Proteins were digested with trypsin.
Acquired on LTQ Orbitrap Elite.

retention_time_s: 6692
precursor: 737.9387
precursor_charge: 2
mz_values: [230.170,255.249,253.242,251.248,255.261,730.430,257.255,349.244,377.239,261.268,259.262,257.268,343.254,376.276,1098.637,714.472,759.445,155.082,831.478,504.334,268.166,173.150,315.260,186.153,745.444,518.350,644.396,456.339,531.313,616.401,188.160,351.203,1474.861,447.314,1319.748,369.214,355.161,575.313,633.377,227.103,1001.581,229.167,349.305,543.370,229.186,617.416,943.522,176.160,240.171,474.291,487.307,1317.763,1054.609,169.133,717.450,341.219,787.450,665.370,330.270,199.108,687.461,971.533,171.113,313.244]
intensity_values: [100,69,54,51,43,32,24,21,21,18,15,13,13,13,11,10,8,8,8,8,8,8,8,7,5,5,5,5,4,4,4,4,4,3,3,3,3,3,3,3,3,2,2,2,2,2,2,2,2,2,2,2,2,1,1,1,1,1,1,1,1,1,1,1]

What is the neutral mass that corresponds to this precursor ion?
That works out to 1473.863 Da: (m/z − 1.00728) × 2.

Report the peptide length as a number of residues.
The peptide has 9 residues.

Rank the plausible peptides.
(+229.16)-FPGLTPEQK(+229.16) [99%]

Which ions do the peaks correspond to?
230.17 = intact tag, 268.17 = internal PGL, 349.24 = a1, 355.16 = internal PEQ, 369.21 = internal PGLT, 376.28 = y1, 377.24 = b1, 474.29 = b2, 487.31 = y2-17, 504.33 = y2, 531.31 = b3, 616.40 = a4, 633.38 = y3, 644.40 = b4, 717.45 = a5, 730.43 = y4, 745.44 = b5, 831.48 = y5, 971.53 = b7, 1001.58 = y7, 1098.64 = y8, 1474.86 = p

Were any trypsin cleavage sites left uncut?
Missed sites: 0.

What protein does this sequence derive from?
Fructose-bisphosphate aldolase (A0A3Q2EIU3), residues 5 to 13; number of other genes with the same peptide: 1.

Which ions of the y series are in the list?
y1, y2, y3, y4, y5, y7 and y8.

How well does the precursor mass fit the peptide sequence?
The deviation from the calculated m/z of 737.9371 is +2.1 ppm.